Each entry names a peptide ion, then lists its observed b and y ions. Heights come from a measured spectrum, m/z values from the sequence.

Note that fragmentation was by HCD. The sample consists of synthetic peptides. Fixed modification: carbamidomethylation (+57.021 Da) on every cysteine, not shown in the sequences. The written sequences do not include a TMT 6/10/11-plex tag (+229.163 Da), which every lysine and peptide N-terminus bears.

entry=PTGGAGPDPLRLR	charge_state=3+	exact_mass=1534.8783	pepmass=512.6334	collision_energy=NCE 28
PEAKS
175.12 (11.00) y1
279.20 (1.00) y4²⁺
288.20 (1.00) y2
327.72 (100.00) y5²⁺
428.27 (2.00) b2
444.30 (4.00) y3
462.27 (2.00) y8²⁺
485.29 (6.00) b3
542.31 (6.00) b4
557.39 (3.00) y4
605.34 (1.00) y12²⁺
613.35 (6.00) b5
624.85 (3.00) b11²⁺
670.37 (9.00) b6
681.39 (4.00) b12²⁺
882.45 (37.01) b8

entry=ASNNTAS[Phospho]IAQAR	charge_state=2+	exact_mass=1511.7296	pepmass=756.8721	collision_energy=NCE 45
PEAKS
175.12 (100.00) y1
246.16 (21.00) y2
301.21 (48.00) b1
374.21 (11.00) y3
388.24 (24.00) b2
445.25 (17.00) y4
502.28 (30.00) b3
558.34 (16.00) y5
616.33 (40.99) b4
717.37 (32.01) b5
788.41 (10.00) b6

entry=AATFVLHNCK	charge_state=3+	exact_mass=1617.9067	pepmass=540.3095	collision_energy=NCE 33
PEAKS
301.21 (3.00) b1
325.68 (2.00) y3²⁺
372.24 (3.00) b2
376.28 (43.99) y1
394.21 (75.00) y4²⁺
450.75 (17.00) y5²⁺
473.29 (16.00) b3
485.29 (20.00) b7²⁺
500.28 (1.00) y6²⁺
536.31 (50.98) y2
542.31 (20.00) b8²⁺
620.36 (58.98) b4
622.33 (4.00) b9²⁺
624.34 (3.00) y8²⁺
650.35 (100.00) y3
719.43 (81.98) b5
787.41 (32.01) y4
832.51 (60.99) b6
900.49 (10.00) y5

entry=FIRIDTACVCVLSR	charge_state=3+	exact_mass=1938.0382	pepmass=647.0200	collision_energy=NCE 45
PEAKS
175.12 (100.00) y1
262.15 (25.00) y2
323.72 (41.99) b3²⁺
375.24 (23.00) y3
377.24 (68.02) b1
380.26 (4.00) b4²⁺
437.77 (83.01) b5²⁺
474.30 (31.01) y4
488.29 (20.00) b6²⁺
490.32 (43.99) b2
523.81 (34.01) b7²⁺
603.83 (81.01) b8²⁺
634.33 (49.00) y5
653.36 (20.00) b9²⁺
733.40 (36.01) y6
759.51 (2.00) b4
781.91 (2.00) y13²⁺
782.91 (2.00) b11²⁺
874.53 (11.00) b5
893.43 (32.01) y7
964.47 (21.00) y8
975.58 (4.00) b6
1046.62 (6.00) b7
1065.52 (37.01) y9
1180.54 (17.00) y10
1206.65 (10.00) b8
1293.63 (12.00) y11
1305.72 (3.00) b9

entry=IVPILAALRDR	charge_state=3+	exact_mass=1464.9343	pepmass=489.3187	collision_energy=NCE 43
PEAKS
175.12 (31.01) y1
280.17 (1.00) y4²⁺
290.15 (6.00) y2
315.69 (2.00) y5²⁺
343.25 (42.99) b1
351.21 (2.00) y6²⁺
407.75 (4.00) y7²⁺
442.32 (100.00) b2
464.29 (2.00) y8²⁺
512.82 (14.00) y9²⁺
539.38 (6.00) b3
562.35 (3.00) y10²⁺
630.37 (2.00) y5
652.46 (20.00) b4
701.41 (4.00) y6
765.54 (3.00) b5
814.49 (3.00) y7
1024.63 (3.00) y9

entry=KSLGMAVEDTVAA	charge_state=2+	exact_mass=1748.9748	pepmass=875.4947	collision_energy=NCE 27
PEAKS
161.09 (2.00) y2
260.16 (1.00) y3
523.83 (9.00) b6²⁺
573.36 (15.00) b7²⁺
587.43 (2.00) b1
637.88 (18.01) b8²⁺
695.39 (66.02) b9²⁺
745.92 (100.00) b10²⁺
787.54 (2.00) b3
795.45 (77.98) b11²⁺
830.97 (60.01) b12²⁺
975.61 (2.00) b5
1046.64 (3.00) b6
1145.71 (3.00) b7
1274.75 (2.00) b8
1389.78 (2.00) b9

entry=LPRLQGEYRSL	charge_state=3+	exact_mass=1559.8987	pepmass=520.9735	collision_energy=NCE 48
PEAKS
132.10 (13.00) y1
219.13 (9.00) y2
298.71 (14.00) b3²⁺
343.25 (100.00) b1
375.24 (6.00) y3
419.28 (4.00) b5²⁺
440.31 (4.00) b2
447.79 (12.00) b6²⁺
512.31 (32.01) b7²⁺
538.30 (24.00) y4
593.84 (7.00) b8²⁺
609.83 (7.00) y10²⁺
667.34 (3.00) y5
709.49 (2.00) b4
724.36 (18.01) y6
852.42 (15.00) y7
965.51 (8.00) y8
1023.61 (2.00) b7

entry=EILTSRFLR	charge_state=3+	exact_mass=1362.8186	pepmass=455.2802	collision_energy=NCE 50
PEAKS
175.12 (46.00) y1
288.20 (8.00) y2
339.71 (1.00) y5²⁺
359.21 (100.00) b1
435.27 (10.00) y3
472.30 (31.01) b2
585.38 (7.00) b3
686.43 (1.00) b4

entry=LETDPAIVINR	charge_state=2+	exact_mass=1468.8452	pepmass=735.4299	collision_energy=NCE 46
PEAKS
175.12 (47.00) y1
289.16 (10.00) y2
343.25 (25.00) b1
402.25 (8.00) y3
472.30 (27.00) b2
501.31 (8.00) y4
573.34 (11.00) b3
614.40 (3.00) y5
685.44 (2.00) y6
688.37 (100.00) b4
782.49 (77.00) y7
785.42 (12.00) b5
856.46 (40.99) b6
897.52 (1.00) y8
969.55 (6.00) b7

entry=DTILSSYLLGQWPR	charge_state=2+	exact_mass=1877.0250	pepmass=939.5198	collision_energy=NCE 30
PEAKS
175.12 (9.00) y1
272.17 (37.01) y2
345.20 (100.00) b1
446.24 (68.99) b2
458.25 (18.01) y3
559.33 (85.99) b3
586.31 (7.00) y4
643.33 (40.99) y5
672.41 (73.00) b4
756.42 (20.00) y6
759.45 (34.01) b5
846.48 (18.01) b6
869.50 (15.00) y7
1009.54 (30.00) b7
1032.56 (16.00) y8
1119.59 (26.00) y9
1122.62 (35.01) b8
1206.63 (62.99) y10
1235.71 (17.00) b9
1319.71 (46.00) y11
1420.79 (12.00) b11
1432.79 (16.00) y12
1533.84 (23.00) y13

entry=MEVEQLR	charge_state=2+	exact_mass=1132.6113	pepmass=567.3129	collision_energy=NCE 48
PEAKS
175.12 (77.00) y1
288.20 (10.00) y2
361.21 (29.00) b1
416.26 (18.01) y3
490.25 (100.00) b2
545.30 (5.00) y4
589.32 (39.99) b3
644.37 (10.00) y5
718.36 (24.00) b4
773.42 (3.00) y6
846.42 (3.00) b5

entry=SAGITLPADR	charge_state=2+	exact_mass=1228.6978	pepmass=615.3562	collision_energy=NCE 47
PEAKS
175.12 (100.00) y1
290.15 (6.00) y2
317.20 (24.00) b1
361.18 (2.00) y3
388.24 (17.00) b2
445.26 (58.98) b3
458.24 (25.00) y4
558.34 (40.99) b4
571.32 (6.00) y5
659.39 (32.01) b5
672.37 (4.00) y6
772.48 (4.00) b6
842.47 (3.00) y8
913.51 (3.00) y9